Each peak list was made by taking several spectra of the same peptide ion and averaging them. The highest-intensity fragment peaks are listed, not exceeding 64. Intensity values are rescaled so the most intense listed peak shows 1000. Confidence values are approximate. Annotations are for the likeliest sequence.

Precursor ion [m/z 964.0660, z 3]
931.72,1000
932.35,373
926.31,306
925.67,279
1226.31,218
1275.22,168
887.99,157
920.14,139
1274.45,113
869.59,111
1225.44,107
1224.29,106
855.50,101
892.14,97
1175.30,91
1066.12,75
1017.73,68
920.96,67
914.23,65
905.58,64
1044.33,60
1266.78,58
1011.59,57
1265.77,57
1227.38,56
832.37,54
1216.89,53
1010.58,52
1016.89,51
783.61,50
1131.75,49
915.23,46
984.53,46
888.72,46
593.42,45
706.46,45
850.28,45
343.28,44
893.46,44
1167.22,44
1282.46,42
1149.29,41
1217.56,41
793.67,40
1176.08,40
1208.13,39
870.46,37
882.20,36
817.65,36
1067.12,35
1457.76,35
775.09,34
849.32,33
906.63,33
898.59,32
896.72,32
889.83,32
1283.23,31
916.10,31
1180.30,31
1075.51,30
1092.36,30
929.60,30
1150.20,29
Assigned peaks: 706.46 is y6+; 869.59 is y7+; 984.53 is y8+; 1457.76 is y12+; 1066.12 is y17++; 1224.29 is y20++; 1274.45 is y21++; 887.99 is y22+++; 926.31 is y23+++; 343.28 is b3+; 1010.58 is b9+; 775.09 is b13++; 832.37 is b14++; 1011.59 is b17++; 892.14 is y15-H3PO4++; 1131.75 is y19-H3PO4++; 1175.30 is y20-H3PO4++; 1225.44 is y21-H3PO4++; 920.14 is y23-H2O+++; 855.50 is b8-H2O+; 783.61 is b14-H3PO4++; 932.35 is y15-H2O++ or y15-NH3++; 931.72 is parent-H3PO4+++; 870.46 is y7+ 13C
Putative peptide: NDITSNDIHS[Phospho]QKDDNEDYINSNMK
Match probability: 98%
Modifications: phosphorylation on S10
Share of listed intensity explained: 59%
Bond coverage: 12 of 23
Residues the ladder does not order: S5-D7, I8-H9, S10-K12, N15-E16, I19-K24

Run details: Taxonomy: Plasmodium falciparum. Peptide fragmentation: CID. Low-resolution MS/MS; allow 0.5 m/z on fragment masses.